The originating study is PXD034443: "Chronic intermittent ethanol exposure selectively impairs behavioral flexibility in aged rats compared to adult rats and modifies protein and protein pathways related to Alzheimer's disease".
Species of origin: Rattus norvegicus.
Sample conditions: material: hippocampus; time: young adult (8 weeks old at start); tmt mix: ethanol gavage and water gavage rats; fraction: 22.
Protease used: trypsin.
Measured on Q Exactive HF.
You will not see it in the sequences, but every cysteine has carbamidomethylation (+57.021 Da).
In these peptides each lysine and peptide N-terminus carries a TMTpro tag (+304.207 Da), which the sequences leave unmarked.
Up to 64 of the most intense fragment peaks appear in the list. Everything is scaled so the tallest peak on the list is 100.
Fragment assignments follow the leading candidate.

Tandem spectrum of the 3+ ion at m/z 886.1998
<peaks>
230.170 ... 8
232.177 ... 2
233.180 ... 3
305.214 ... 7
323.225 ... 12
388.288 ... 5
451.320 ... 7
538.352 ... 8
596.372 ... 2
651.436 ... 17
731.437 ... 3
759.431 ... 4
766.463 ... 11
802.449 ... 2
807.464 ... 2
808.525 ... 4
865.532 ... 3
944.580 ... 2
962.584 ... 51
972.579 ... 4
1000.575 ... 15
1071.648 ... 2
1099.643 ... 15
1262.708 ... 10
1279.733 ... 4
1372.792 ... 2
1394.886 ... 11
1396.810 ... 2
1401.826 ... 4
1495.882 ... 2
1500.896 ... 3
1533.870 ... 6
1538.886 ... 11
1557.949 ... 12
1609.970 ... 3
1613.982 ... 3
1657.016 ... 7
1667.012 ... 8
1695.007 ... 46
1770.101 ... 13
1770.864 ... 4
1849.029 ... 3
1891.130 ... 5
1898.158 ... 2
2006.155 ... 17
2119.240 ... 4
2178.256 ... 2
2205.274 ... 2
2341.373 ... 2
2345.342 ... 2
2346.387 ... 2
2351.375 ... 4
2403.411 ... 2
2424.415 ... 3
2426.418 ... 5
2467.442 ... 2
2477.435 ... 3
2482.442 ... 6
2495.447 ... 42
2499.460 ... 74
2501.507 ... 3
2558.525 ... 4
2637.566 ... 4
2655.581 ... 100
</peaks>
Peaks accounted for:
451.32,y(1) +K
538.35,y(2) +S
651.44,y(3) +L
766.46,y(4) +D
865.53,y(5) +V
962.58,y(6) +P
1394.89,y(7) +K
1557.95,y(8) +Y
1657.02,y(9) +V
1770.10,y(10) +I
1898.16,y(11) +Q
759.43,b(6)
1000.58,b(8) +QI
1099.64,b(9) +V
1262.71,b(10) +Y
1695.01,b(11) +K
1891.13,b(13) +PV
2006.16,b(14) +D
2119.24,b(15) +L
944.58,y(6)-H2O
731.44,a(6)
972.58,a(8)
1071.65,a(9)
1667.01,a(11)
596.37,internal YK
808.53,internal IVYK
305.21,whole tag
Candidate peptides: {"PGGGSVQIVYKPVDLSK": "very strong, 99%"}
Chemical formula: C103[13C]21H205N23[15N]6O33 | Precursor mass error: -0.2 ppm | Organism: Rattus norvegicus | Measured neutral mass: 2655.578 Da | Peptide ends: one end was not made by the enzyme | Order not shown by the fragments: P1-V6